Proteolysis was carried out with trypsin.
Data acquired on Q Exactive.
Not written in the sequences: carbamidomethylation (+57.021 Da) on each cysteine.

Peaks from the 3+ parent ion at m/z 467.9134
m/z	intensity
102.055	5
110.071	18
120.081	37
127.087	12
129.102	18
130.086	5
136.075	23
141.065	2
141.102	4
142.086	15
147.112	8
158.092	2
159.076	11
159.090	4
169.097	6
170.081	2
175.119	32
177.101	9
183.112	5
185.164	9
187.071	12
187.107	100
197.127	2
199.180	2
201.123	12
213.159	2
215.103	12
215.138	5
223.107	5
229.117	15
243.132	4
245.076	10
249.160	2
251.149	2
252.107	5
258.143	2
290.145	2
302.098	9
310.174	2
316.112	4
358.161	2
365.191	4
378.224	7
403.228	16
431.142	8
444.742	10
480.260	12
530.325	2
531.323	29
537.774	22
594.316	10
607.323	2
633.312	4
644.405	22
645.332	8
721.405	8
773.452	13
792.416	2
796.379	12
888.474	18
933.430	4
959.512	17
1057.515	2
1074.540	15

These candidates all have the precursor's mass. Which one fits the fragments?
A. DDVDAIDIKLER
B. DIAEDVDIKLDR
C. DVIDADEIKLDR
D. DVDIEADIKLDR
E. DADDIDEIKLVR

Candidate C.

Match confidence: firm, 99%
Interpreted peaks:
| m/z | ion |
|---|---|
| 102.055 | imm(E) |
| 158.092 | y1-17 |
| 159.076 | internal DA-28 |
| 175.119 | y1 |
| 185.164 | internal VI-28 |
| 187.071 | internal DA |
| 187.107 | a2 |
| 201.123 | internal ID-28 |
| 213.159 | internal VI |
| 215.103 | b2 |
| 215.138 | internal EI-28 |
| 229.117 | internal ID |
| 243.132 | internal EI |
| 245.076 | internal DE |
| 290.145 | y2 |
| 302.098 | internal DAD |
| 310.174 | b3-18 |
| 316.112 | internal ADE |
| 358.161 | internal DEI |
| 378.224 | y6-18^2 |
| 403.228 | y3 |
| 431.142 | internal DADE |
| 444.742 | y7^2 |
| 480.260 | y8^2 |
| 531.323 | y4 |
| 537.774 | y9^2 |
| 594.316 | y10^2 |
| 644.405 | y5 |
| 773.452 | y6 |
| 888.474 | y7 |
| 959.512 | y8 |
| 1057.515 | y9-17 |
| 1074.540 | y9 |